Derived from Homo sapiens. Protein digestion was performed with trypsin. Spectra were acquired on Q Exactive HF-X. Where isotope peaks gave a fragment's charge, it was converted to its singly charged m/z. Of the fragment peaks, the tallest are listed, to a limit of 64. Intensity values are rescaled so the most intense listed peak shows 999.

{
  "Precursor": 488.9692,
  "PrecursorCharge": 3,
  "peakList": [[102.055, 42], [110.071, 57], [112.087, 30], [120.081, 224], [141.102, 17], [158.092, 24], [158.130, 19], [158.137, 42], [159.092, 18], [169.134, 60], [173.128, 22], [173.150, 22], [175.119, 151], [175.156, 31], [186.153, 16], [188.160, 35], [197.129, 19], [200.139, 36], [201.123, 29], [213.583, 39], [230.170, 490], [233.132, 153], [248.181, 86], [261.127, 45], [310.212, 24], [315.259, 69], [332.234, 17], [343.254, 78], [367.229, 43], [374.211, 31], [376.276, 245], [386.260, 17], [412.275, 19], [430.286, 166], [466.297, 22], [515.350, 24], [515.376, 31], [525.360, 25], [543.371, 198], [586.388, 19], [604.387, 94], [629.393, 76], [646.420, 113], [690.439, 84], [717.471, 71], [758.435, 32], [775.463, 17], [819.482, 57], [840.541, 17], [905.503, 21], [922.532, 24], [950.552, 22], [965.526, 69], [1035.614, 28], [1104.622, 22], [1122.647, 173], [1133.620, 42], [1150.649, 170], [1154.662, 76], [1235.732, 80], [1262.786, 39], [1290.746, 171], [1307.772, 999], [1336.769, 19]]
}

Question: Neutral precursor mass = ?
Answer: 1463.886 Da. Working: subtract the proton mass 1.00728 from the m/z, then multiply by 3.

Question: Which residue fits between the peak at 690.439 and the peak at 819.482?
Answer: The gap comes to 129.043. The residue that fits is glutamate (E), residue mass 129.043.

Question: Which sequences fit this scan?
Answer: [TMT6plex]-ISLFENK[TMT6plex]R (99%)

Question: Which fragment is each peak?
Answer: 175.119: y1, 646.420: y3, 775.463: y4, 922.532: y5, 1035.614: y6, 1122.647: y7, 343.254: b1, 430.286: b2, 543.371: b3, 690.439: b4, 819.482: b5, 158.092: y1-NH3, 515.350: y2-NH3, 629.393: y3-NH3, 758.435: y4-NH3, 905.503: y5-NH3, 412.275: b2-H2O, 525.360: b3-H2O, 315.259: a1, 515.376: a3, 102.055: immonium E, 112.087: immonium R-NH3, 120.081: immonium F, 230.170: tag ion

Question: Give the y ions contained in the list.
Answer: y1, y3, y4, y5, y6 and y7.

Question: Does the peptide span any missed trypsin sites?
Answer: The enzyme failed to cut after K7, giving a count of 1.

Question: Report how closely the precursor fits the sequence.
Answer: The m/z calculates to 488.9695, so the error is -0.6 ppm.

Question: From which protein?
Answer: Beta/gamma crystallin domain-containing protein 1 (CRYBG1, Q9Y4K1), residues 681 to 688.